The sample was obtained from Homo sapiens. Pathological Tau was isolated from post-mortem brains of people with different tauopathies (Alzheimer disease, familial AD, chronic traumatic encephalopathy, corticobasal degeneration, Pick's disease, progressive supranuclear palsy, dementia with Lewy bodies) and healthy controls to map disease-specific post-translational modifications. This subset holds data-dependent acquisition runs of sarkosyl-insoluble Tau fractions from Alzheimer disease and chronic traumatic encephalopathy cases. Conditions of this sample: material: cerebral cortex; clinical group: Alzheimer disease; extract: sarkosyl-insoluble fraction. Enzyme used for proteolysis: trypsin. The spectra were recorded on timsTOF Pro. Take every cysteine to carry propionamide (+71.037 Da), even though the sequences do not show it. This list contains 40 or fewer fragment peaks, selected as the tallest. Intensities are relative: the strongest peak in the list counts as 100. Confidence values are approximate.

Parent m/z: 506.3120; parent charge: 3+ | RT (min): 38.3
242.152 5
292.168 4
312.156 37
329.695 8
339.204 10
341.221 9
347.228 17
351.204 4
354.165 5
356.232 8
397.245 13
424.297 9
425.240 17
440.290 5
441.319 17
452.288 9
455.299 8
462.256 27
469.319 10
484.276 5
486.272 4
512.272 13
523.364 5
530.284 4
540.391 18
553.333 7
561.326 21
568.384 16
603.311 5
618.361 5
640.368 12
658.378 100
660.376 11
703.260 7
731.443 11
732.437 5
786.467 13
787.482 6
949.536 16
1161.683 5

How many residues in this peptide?
13 amino acid residues.

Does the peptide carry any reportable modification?
No, none.

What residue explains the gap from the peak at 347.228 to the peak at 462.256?
Here the gap is 115.028, a match for aspartate (D) with its residue mass of 115.027.

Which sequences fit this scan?
* KVQIVYKPVDLSK (confidence 0.99)

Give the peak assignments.
int(QI) 242.152; int(YK) 292.168; int(PVD) 312.156; y6 2+ 329.695; b3-NH3 339.204; int(VQI) 341.221; y3 347.228; b3 356.232; int(PVDL) 425.240; int(VQIV) 440.290; a4 441.319; b4-NH3 452.288; y4 462.256; b4 469.319; int(PVDLS) 512.272; a5 540.391; y5 561.326; b5 568.384; y6-H2O 640.368; y6 658.378; b6 731.443; y7 786.467; y8 949.536; y10 1161.683

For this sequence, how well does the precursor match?
The error is +7.7 ppm, given a calculated m/z of 506.3081.